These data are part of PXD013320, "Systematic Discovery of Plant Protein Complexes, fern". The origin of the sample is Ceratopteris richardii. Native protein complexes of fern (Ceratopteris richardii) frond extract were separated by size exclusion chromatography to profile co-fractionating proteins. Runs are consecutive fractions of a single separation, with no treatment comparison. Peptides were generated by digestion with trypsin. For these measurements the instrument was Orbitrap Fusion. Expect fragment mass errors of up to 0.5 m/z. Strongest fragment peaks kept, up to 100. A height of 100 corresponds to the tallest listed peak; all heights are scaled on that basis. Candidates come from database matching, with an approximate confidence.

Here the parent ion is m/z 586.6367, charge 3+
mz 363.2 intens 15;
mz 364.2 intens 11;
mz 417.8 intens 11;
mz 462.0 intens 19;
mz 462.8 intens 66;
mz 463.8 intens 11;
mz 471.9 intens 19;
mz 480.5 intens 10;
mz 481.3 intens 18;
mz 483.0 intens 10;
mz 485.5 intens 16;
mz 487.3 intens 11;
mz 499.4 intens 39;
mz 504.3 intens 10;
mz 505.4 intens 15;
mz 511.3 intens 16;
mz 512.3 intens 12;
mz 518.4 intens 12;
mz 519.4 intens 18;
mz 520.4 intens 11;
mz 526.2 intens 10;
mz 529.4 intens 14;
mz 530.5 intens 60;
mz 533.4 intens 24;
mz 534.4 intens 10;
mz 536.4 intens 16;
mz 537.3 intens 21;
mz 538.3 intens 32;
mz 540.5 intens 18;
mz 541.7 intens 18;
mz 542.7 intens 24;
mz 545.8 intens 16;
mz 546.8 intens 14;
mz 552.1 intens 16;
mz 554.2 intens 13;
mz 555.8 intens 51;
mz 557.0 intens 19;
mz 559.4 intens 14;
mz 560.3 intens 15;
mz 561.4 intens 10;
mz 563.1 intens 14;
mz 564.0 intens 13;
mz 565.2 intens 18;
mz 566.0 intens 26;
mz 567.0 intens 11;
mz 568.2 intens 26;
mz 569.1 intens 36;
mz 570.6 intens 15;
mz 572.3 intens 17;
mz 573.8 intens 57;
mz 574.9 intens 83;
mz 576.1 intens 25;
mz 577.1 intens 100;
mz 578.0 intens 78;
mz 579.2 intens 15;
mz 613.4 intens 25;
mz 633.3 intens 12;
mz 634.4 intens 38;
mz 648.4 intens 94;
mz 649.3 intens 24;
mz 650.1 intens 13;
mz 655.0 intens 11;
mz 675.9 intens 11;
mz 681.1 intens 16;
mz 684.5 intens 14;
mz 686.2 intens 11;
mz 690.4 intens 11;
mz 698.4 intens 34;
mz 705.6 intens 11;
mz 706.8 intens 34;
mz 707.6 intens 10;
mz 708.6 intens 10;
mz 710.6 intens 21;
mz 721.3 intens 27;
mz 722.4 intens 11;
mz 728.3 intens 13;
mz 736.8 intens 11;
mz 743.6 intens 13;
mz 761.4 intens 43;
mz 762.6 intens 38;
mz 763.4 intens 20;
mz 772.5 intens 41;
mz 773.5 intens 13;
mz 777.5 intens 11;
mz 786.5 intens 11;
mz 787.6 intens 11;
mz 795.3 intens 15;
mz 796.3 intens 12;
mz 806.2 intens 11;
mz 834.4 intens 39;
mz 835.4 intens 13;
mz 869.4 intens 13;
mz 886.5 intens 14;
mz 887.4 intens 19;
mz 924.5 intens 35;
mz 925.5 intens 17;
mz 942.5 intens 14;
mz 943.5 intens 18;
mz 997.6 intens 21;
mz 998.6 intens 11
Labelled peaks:
  363.2 y3
  533.4 y5
  648.4 y6
  761.4 y7
  924.5 y8
  462.8 y8^2+
  519.4 y9^2+
  569.1 y10^2+
  743.6 y13^2+
  721.3 b7
  834.4 b8
  417.8 b8^2+
  499.4 b9^2+
  555.8 b10^2+
  613.4 b11^2+
  698.4 b13^2+
  534.4 y5 isotope
  649.3 y6 isotope
  722.4 b7 isotope
  835.4 b8 isotope
  925.5 y8 isotope
Best candidate: KSGFSDVLYLDAVESK, confident, 99%
Modified residues: none
Formula: C79H124N18O27
Calculated monoisotopic mass: 1756.8883 Da
Mass error: -0.0 ppm
Intensity explained: 29%
Cleavages seen: 8 of 15
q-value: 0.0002